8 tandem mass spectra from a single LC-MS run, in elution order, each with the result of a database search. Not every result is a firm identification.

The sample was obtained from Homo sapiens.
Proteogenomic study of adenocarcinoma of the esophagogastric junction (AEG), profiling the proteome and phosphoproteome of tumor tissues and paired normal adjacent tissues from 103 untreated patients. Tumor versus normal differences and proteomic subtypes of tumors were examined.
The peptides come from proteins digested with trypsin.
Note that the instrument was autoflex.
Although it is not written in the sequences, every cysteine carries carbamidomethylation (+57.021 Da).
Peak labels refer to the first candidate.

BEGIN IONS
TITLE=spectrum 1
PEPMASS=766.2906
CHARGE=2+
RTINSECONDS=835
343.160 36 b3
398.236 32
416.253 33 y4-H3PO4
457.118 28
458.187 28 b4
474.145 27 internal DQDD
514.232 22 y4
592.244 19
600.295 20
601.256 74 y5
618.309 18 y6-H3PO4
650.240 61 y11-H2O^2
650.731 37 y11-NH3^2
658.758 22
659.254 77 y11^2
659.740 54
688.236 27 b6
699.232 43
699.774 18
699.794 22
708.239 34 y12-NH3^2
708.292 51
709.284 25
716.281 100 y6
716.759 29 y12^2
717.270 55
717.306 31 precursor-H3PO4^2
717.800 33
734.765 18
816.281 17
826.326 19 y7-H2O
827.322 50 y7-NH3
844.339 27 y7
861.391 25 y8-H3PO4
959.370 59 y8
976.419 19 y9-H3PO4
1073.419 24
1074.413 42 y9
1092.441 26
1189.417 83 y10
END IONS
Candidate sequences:
1. VDQDDDQDSSS[Phospho]LK [about even]
2. VDQDDDQDSS[Phospho]SLK [less likely]
These differ only in where the modification sits.

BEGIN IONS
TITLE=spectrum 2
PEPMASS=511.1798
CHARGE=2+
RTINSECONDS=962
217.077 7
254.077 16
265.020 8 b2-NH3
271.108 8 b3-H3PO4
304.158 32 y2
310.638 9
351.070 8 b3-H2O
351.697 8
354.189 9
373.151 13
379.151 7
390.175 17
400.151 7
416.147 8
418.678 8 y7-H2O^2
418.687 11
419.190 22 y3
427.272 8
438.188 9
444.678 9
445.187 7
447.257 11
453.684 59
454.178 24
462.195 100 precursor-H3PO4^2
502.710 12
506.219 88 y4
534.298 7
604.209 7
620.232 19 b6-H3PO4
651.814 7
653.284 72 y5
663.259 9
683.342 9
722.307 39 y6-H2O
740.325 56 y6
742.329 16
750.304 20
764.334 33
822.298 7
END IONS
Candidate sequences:
1. S[Phospho]NSFSDER [highly likely]
PTMs: phosphorylation on S1
Explained intensity: 56%

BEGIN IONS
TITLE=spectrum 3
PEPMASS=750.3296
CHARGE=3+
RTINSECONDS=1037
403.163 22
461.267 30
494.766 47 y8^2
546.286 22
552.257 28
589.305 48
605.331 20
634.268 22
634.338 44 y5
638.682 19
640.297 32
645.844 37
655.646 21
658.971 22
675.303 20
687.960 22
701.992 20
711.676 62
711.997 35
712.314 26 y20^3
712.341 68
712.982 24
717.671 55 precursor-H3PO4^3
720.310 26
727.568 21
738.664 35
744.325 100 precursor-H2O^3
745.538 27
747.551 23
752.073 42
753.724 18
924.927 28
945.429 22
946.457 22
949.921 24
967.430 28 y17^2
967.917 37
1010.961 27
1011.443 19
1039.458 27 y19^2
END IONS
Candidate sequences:
1. GGGGSSSSSSELST[Phospho]PEKPPHQR [less likely]
2. GGGGSSSSSSELS[Phospho]TPEKPPHQR [less likely]
3. GGGGSSSS[Phospho]SSELSTPEKPPHQR [less likely]
4. GGGGSSS[Phospho]SSSELSTPEKPPHQR [less likely]
These differ only in where the modification sits.

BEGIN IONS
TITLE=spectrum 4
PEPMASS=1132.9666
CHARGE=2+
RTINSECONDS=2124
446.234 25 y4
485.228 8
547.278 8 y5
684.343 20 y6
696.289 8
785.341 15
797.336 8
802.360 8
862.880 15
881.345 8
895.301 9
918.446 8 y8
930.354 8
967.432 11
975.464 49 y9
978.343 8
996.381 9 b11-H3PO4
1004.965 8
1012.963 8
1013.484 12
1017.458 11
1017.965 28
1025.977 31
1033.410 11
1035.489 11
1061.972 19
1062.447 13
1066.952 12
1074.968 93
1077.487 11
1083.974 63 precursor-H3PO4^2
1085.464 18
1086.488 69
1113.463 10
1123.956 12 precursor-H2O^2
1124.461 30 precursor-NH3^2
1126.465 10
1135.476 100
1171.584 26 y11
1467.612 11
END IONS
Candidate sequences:
1. S[Phospho]LGGESSGGTT[Phospho]PVGSFHTEAAR [about even]
2. SLGGES[Phospho]SGGTT[Phospho]PVGSFHTEAAR [less likely]
3. S[Phospho]LGGES[Phospho]SGGTTPVGSFHTEAAR [less likely]
4. SLGGESS[Phospho]GGTT[Phospho]PVGSFHTEAAR [less likely]
These differ only in where the modification sits.

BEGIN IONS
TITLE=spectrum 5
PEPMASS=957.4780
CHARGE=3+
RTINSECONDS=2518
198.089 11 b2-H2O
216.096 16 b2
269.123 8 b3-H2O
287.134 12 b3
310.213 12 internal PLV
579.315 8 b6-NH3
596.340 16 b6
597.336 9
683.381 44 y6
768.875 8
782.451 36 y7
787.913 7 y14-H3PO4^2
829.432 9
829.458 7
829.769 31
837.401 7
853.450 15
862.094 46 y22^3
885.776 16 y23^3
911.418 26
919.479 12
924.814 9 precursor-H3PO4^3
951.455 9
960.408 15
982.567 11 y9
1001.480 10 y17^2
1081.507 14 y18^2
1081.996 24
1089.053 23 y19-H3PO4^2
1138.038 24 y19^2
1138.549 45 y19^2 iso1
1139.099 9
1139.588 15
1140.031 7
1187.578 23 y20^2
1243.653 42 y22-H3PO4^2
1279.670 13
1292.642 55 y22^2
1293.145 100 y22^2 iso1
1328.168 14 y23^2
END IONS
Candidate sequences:
1. NTAPLVICSELHKS[Phospho]EESIVPRPEGK [more likely than not]
2. NTAPLVICS[Phospho]ELHKSEESIVPRPEGK [less likely]
These differ only in where the modification sits.

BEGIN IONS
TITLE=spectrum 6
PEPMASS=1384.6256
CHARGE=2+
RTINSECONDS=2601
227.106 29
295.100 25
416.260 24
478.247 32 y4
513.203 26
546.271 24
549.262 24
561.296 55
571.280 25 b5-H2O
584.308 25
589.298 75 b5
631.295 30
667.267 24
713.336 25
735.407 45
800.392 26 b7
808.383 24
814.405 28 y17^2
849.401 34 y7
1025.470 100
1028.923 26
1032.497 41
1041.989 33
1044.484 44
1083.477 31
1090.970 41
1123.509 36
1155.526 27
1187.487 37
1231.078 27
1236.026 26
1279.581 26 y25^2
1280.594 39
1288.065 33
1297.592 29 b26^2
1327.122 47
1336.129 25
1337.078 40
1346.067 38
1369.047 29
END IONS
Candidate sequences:
1. LPNTYPNSSS[Phospho]PGPGGLGGSVHYATMAR [less likely]
2. LPNTYPNSS[Phospho]SPGPGGLGGSVHYATMAR [less likely]
3. LPNTYPNSSSPGPGGLGGS[Phospho]VHYATMAR [less likely]
4. LPNTYPNS[Phospho]SSPGPGGLGGSVHYATMAR [less likely]
These differ only in where the modification sits.

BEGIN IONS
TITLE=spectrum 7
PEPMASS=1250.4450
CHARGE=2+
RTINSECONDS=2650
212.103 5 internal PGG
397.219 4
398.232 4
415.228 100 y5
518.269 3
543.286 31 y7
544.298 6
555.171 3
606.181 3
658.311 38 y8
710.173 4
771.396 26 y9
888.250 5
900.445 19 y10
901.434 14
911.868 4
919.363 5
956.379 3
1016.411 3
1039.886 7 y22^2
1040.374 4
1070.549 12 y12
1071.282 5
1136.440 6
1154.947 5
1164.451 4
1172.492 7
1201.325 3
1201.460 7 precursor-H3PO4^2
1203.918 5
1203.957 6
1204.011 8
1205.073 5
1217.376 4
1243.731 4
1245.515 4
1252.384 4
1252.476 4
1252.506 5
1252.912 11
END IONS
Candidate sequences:
1. CSSSSGGGS[Phospho]S[Phospho]GDEDGLELDGAPGGGK [less likely]
2. CS[Phospho]SSSGGGSS[Phospho]GDEDGLELDGAPGGGK [less likely]
3. CS[Phospho]SSSGGGS[Phospho]SGDEDGLELDGAPGGGK [less likely]
4. CSS[Phospho]SSGGGSS[Phospho]GDEDGLELDGAPGGGK [less likely]
These differ only in where the modification sits.

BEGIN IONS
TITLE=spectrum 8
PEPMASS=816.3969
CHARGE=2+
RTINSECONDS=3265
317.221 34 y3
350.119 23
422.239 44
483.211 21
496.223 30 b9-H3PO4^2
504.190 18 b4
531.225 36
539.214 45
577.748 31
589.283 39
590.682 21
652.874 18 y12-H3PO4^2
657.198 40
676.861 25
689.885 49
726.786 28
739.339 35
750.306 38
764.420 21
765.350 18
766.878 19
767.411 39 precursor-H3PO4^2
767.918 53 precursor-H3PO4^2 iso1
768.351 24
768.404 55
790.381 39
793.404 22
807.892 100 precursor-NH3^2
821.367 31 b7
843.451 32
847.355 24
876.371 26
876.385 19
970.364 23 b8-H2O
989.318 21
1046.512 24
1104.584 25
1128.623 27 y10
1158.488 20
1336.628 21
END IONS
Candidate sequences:
1. DNHHLFGS[Phospho]TLLGIK [more likely than not]
2. DNHHLFGST[Phospho]LLGIK [less likely]
These differ only in where the modification sits.